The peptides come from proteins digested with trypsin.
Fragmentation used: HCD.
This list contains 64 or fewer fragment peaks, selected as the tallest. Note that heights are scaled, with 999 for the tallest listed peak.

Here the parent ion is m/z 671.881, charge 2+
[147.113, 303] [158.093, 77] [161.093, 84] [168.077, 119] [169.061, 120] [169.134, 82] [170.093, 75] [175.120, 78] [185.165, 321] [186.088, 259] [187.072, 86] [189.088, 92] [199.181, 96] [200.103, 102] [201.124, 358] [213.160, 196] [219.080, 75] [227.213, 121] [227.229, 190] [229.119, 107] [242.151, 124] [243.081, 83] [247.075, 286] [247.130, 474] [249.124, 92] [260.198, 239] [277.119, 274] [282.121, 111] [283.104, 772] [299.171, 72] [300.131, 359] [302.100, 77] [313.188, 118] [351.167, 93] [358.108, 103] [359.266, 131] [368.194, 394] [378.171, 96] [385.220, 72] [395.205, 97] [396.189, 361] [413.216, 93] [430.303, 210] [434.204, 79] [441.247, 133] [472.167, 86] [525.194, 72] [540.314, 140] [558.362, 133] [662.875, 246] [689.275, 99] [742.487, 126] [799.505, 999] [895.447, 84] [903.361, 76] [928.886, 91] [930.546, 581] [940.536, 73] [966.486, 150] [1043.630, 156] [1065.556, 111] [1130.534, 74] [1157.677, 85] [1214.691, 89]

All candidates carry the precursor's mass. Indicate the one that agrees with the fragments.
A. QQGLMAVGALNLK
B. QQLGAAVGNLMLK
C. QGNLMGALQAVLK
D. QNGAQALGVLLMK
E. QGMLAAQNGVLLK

Candidate C. The b and y ion matches total 4 for A, 3 for B, 14 for C, 4 for D and 5 for E.

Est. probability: 0.99
Identified fragments: 147.113 (y1) | 260.198 (y2) | 359.266 (y3) | 430.303 (y4) | 558.362 (y5) | 742.487 (y7) | 799.505 (y8) | 930.546 (y9) | 1043.630 (y10) | 1157.677 (y11) | 1214.691 (y12) | 186.088 (b2) | 300.131 (b3) | 413.216 (b4) | 168.077 (b2-H2O) | 169.061 (b2-NH3) | 282.121 (b3-H2O) | 283.104 (b3-NH3) | 395.205 (b4-H2O) | 396.189 (b4-NH3) | 895.447 (b9-H2O) | 966.486 (b10-H2O) | 1065.556 (b11-H2O) | 158.093 (a2) | 385.220 (a4) | 662.875 (parent-H2O 2+) | 185.165 (internal VL-CO) | 200.103 (internal QA) | 213.160 (internal VL) | 242.151 (internal LQ) | 299.171 (internal QAV) | 313.188 (internal ALQ)